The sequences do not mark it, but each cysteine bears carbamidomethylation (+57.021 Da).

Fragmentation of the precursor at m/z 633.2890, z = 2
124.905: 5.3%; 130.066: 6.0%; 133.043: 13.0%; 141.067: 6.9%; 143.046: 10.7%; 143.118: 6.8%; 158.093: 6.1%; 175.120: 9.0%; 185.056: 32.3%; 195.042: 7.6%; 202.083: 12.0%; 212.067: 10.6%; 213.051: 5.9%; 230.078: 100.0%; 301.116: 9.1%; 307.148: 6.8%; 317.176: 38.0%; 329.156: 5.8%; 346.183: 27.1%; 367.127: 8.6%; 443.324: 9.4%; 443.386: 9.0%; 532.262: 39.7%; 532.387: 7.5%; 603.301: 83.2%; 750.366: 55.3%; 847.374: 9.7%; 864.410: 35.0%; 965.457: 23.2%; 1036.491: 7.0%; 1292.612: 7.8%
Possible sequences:
1. DNATNFAWNGR - firm, 99%
Formula: C54H76N18O18; Monoisotopic mass: 1264.5585 Da; Error: +3.9 ppm; Backbone bonds with an ion: 8 of 10; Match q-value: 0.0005; Stretches of unproven order: D1-N2, N9-G10
Fragment ions: 175.120 is y1, 346.183 is y3, 532.262 is y4, 603.301 is y5, 750.366 is y6, 864.410 is y7, 965.457 is y8, 1036.491 is y9, 230.078 is b2, 301.116 is b3, 158.093 is y1-NH3, 329.156 is y3-NH3, 847.374 is y7-NH3, 212.067 is b2-H2O, 213.051 is b2-NH3, 202.083 is a2

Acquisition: Cleavage enzyme: trypsin. Spectra were acquired on Q Exactive.